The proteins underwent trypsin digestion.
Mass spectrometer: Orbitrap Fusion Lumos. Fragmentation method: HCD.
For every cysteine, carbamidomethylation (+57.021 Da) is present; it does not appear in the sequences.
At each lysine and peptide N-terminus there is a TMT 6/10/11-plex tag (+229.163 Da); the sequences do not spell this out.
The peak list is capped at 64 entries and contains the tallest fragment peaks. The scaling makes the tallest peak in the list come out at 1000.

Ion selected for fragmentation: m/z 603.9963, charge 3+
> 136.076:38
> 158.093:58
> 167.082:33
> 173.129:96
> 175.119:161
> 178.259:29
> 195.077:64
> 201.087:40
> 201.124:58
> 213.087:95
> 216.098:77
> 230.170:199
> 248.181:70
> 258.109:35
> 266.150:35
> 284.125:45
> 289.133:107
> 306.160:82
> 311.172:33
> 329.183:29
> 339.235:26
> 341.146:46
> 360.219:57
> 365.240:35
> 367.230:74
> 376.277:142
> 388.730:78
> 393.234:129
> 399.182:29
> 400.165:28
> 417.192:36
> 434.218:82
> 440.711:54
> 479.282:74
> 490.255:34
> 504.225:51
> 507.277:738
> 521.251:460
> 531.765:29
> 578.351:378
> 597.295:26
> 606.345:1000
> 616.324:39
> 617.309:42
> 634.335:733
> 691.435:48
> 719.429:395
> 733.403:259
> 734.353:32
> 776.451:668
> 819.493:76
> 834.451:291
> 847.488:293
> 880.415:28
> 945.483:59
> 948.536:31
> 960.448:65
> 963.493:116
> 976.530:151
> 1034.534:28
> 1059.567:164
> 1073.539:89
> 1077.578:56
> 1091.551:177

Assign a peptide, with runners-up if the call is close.
YNVLGAETVLSQMR
Reliability: 0.99

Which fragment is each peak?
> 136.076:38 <imm(Y)>
> 158.093:58 <y1-NH3>
> 167.082:33 <unassigned>
> 173.129:96 <int. TV-CO>
> 175.119:161 <y1>
> 178.259:29 <unassigned>
> 195.077:64 <unassigned>
> 201.087:40 <int. AE>
> 201.124:58 <int. TV>
> 213.087:95 <unassigned>
> 216.098:77 <int. SQ>
> 230.170:199 <whole tag>
> 248.181:70 <unassigned>
> 258.109:35 <int. GAE>
> 266.150:35 <unassigned>
> 284.125:45 <unassigned>
> 289.133:107 <y2-NH3>
> 306.160:82 <y2>
> 311.172:33 <int. LSQ-H2O>
> 329.183:29 <int. LSQ>
> 339.235:26 <unassigned>
> 341.146:46 <unassigned>
> 360.219:57 <unassigned>
> 365.240:35 <a1>
> 367.230:74 <unassigned>
> 376.277:142 <unassigned>
> 388.730:78 <unassigned>
> 393.234:129 <b1>
> 399.182:29 <unassigned>
> 400.165:28 <unassigned>
> 417.192:36 <y3-NH3>
> 434.218:82 <y3>
> 440.711:54 <unassigned>
> 479.282:74 <a2>
> 490.255:34 <b2-NH3>
> 504.225:51 <y4-NH3>
> 507.277:738 <b2>
> 521.251:460 <y4>
> 531.765:29 <unassigned>
> 578.351:378 <a3>
> 597.295:26 <unassigned>
> 606.345:1000 <b3>
> 616.324:39 <y5-H2O>
> 617.309:42 <y5-NH3>
> 634.335:733 <y5>
> 691.435:48 <a4>
> 719.429:395 <b4>
> 733.403:259 <y6>
> 734.353:32 <unassigned>
> 776.451:668 <b5>
> 819.493:76 <a6>
> 834.451:291 <y7>
> 847.488:293 <b6>
> 880.415:28 <unassigned>
> 945.483:59 <y8-H2O>
> 948.536:31 <a7>
> 960.448:65 <unassigned>
> 963.493:116 <y8>
> 976.530:151 <b7>
> 1034.534:28 <y9>
> 1059.567:164 <b8-H2O>
> 1073.539:89 <y10-H2O>
> 1077.578:56 <b8>
> 1091.551:177 <y10>